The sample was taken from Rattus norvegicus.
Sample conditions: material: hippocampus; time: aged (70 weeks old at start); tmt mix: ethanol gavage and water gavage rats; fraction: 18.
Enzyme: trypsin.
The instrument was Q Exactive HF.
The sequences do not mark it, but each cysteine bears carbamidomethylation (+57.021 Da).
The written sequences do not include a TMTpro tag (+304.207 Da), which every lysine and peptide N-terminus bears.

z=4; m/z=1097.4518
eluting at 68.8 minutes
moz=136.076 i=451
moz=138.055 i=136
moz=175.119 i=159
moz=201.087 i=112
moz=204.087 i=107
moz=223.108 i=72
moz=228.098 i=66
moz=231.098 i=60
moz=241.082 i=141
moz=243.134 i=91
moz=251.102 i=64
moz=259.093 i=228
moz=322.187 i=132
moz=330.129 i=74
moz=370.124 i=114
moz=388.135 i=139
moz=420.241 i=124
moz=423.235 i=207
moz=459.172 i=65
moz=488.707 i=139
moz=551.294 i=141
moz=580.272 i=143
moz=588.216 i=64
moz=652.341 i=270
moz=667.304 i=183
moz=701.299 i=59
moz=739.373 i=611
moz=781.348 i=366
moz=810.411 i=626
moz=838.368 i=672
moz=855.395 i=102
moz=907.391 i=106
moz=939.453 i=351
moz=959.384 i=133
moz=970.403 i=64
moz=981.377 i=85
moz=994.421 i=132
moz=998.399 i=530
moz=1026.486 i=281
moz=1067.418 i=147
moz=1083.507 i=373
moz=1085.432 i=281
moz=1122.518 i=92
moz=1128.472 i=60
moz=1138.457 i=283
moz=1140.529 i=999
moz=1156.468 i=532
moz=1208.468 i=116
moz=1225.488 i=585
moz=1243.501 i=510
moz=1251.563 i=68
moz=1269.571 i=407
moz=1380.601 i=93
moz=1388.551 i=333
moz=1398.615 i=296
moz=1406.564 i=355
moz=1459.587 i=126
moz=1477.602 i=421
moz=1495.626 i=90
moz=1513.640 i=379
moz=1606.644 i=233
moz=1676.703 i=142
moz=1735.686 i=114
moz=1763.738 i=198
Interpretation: DCSNGCSASYAEEEELEASTESYDEEGGSEASTQTFR
Certainty: high, 99%
Elemental formula: C170[13C]7H265N45[15N]2O79S2; Mass error: +0.0 ppm; Matched intensity: 92%; Source protein: Branched-chain-amino-acid aminotransferase, cytosolic (Bcat1, P54690); Location: 15-51; Organism: Rattus norvegicus; Measured neutral mass: 4385.778 Da
Fragment annotation:
moz=136.076 i=451 label=Imm-Y
moz=138.055 i=136 label=none
moz=175.119 i=159 label=y1
moz=201.087 i=112 label=internal AE
moz=204.087 i=107 label=none
moz=223.108 i=72 label=internal SY-CO
moz=228.098 i=66 label=none
moz=231.098 i=60 label=internal TE
moz=241.082 i=141 label=internal EE-H2O
moz=243.134 i=91 label=internal EL
moz=251.102 i=64 label=internal SY
moz=259.093 i=228 label=internal EE
moz=322.187 i=132 label=y2
moz=330.129 i=74 label=internal AEE
moz=370.124 i=114 label=internal EEE-H2O
moz=388.135 i=139 label=internal EEE
moz=420.241 i=124 label=b1
moz=423.235 i=207 label=y3
moz=459.172 i=65 label=internal AEEE
moz=488.707 i=139 label=none
moz=551.294 i=141 label=y4
moz=580.272 i=143 label=b2
moz=588.216 i=64 label=none
moz=652.341 i=270 label=y5
moz=667.304 i=183 label=b3
moz=701.299 i=59 label=none
moz=739.373 i=611 label=y6
moz=781.348 i=366 label=b4
moz=810.411 i=626 label=y7
moz=838.368 i=672 label=b5
moz=855.395 i=102 label=none
moz=907.391 i=106 label=none
moz=939.453 i=351 label=y8
moz=959.384 i=133 label=none
moz=970.403 i=64 label=a6
moz=981.377 i=85 label=b6-NH3
moz=994.421 i=132 label=none
moz=998.399 i=530 label=b6
moz=1026.486 i=281 label=y9
moz=1067.418 i=147 label=b7-H2O
moz=1083.507 i=373 label=y10
moz=1085.432 i=281 label=b7
moz=1122.518 i=92 label=y11-H2O
moz=1128.472 i=60 label=a8
moz=1138.457 i=283 label=b8-H2O
moz=1140.529 i=999 label=y11
moz=1156.468 i=532 label=b8
moz=1208.468 i=116 label=none
moz=1225.488 i=585 label=b9-H2O
moz=1243.501 i=510 label=b9
moz=1251.563 i=68 label=y12-H2O
moz=1269.571 i=407 label=y12
moz=1380.601 i=93 label=y13-H2O
moz=1388.551 i=333 label=b10-H2O
moz=1398.615 i=296 label=y13
moz=1406.564 i=355 label=b10
moz=1459.587 i=126 label=b11-H2O
moz=1477.602 i=421 label=b11
moz=1495.626 i=90 label=y14-H2O
moz=1513.640 i=379 label=y14
moz=1606.644 i=233 label=b12
moz=1676.703 i=142 label=y15
moz=1735.686 i=114 label=b13
moz=1763.738 i=198 label=y16